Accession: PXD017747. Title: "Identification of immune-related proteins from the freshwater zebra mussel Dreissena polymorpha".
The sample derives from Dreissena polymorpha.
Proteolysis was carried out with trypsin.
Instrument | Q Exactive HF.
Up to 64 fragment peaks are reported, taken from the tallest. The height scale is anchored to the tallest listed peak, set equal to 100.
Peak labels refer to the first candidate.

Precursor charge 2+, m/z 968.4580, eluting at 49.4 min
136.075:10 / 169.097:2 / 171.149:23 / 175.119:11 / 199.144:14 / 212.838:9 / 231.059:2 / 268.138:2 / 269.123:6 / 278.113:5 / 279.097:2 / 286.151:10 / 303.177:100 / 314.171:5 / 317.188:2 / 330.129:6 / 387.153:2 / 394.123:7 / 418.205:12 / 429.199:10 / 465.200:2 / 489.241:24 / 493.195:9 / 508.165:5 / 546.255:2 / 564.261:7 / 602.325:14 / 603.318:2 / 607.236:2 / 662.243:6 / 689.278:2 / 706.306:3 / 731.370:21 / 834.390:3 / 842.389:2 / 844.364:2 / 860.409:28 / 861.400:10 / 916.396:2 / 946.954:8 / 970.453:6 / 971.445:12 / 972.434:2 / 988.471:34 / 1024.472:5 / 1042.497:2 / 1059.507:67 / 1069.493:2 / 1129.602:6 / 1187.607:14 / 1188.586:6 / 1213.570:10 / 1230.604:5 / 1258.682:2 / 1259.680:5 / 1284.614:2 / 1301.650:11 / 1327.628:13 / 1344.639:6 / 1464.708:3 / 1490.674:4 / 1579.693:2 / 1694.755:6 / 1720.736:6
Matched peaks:
mz,ion
175.119,y1 +R
303.177,y2 +Q
418.205,y3 +D
489.241,y4 +A
602.325,y5 +I
731.370,y6 +E
860.409,y7 +E
988.471,y8 +Q
1059.507,y9 +A
1230.604,y10 +K[+43.0058]
1344.639,y11 +N
199.144,b2 +VV
314.171,b3 +D
429.199,b4 +D
706.306,b6 +YN
286.151,y2-NH3
970.453,y8-H2O
971.445,y8-NH3
1213.570,y10-NH3
1327.628,y11-NH3
1490.674,y12-NH3
1720.736,y14-NH3
689.278,b6-NH3
171.149,a2
231.059,DD internal
278.113,YN internal
279.097,DY internal
330.129,VDD internal
387.153,QEE internal
394.123,DDY internal
493.195,VDDY internal
508.165,DDYN internal
136.075,immonium Y
Proposed peptide: VVDDYNK[+43.0058]AQEEIADQR
Posterior probability: 90%
Other possibilities: none
Modifications: carbamylation on K7
Formula: C80H126N24O32
Share of listed intensity explained: 78%
Organism: Dreissena polymorpha
Precursor neutral mass: 1934.901 Da